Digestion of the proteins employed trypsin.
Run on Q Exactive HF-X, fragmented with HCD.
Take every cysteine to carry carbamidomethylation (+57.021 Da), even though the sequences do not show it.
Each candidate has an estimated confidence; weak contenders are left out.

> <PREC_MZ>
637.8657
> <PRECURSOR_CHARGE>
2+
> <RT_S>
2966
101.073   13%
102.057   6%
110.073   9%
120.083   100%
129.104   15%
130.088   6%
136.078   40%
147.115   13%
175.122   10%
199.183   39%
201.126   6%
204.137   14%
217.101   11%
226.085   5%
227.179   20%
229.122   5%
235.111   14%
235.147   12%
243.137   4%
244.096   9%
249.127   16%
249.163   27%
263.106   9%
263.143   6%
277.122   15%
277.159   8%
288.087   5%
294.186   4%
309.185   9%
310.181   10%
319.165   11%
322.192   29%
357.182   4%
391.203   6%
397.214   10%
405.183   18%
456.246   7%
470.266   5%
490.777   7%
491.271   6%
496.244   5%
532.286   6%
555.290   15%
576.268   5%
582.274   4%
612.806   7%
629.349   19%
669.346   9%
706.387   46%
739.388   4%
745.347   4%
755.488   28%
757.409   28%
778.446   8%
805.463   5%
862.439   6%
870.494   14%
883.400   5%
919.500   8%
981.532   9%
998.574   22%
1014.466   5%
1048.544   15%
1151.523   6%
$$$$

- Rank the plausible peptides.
  LLENVPLADYK [90%]

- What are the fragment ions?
  y1+ at 147.12; y2+ at 310.18; y4+ at 496.24; y6+ at 706.39; y7+ at 805.46; y8+ at 919.50; y9+ at 1048.54; b2+ at 227.18; b4+ at 470.27; y1-H2O+ at 129.10; y1-NH3+ at 130.09; a2+ at 199.18; prec-NH3++ at 629.35; internal LEN at 357.18; internal PLAD at 397.21; imm E at 102.06; imm Y at 136.08

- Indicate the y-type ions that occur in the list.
  y1, y2, y4, y6, y7, y8 and y9.